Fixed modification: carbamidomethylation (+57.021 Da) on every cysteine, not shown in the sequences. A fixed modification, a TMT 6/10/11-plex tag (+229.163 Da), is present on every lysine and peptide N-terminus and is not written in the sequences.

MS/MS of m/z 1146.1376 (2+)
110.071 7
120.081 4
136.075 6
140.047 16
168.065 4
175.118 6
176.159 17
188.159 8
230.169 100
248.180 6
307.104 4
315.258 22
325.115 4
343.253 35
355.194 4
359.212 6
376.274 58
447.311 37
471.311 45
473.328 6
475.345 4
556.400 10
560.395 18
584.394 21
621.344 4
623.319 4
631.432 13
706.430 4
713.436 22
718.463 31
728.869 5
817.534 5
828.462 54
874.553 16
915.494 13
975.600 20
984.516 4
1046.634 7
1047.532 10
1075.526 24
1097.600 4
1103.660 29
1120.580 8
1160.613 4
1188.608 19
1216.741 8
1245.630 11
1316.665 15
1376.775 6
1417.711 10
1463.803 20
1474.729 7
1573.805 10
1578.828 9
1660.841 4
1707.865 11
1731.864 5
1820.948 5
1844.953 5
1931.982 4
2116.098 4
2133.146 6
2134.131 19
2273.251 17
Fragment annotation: 230.169: cleaved tag; 315.258: a1; 343.253: b1; 376.274: y1; 447.311: y2; 471.311: b2; 556.400: a3; 560.395: y3; 584.394: b3; 631.432: y4; 713.436: b4; 718.463: y5; 817.534: y6; 828.462: b5; 874.553: y7; 915.494: b6; 975.600: y8; 1046.634: y9; 1047.532: a7; 1075.526: b7; 1103.660: y10; 1160.613: a8; 1188.608: b8; 1216.741: y11; 1245.630: b9; 1316.665: b10; 1376.775: y12; 1417.711: b11; 1463.803: y13; 1474.729: b12; 1573.805: b13; 1578.828: y14; 1660.841: b14; 1707.865: y15; 1731.864: b15; 1820.948: y16; 1844.953: b16; 1931.982: y17-17
Call: IQIEDSCIGATGVSALAK
Posterior probability: 99%
Modifications: only the fixed ones; Formula: C93[13C]8H173N23[15N]2O32S; Intensity explained: 80%; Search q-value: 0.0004; Precursor neutral mass: 2290.261 Da

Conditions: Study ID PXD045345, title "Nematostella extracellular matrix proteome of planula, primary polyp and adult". organism=Nematostella vectensis. Experimental condition: material: decellularized mesoglea (extracellular matrix). Proteins were cut into peptides with trypsin. Acquisition was done on Q Exactive.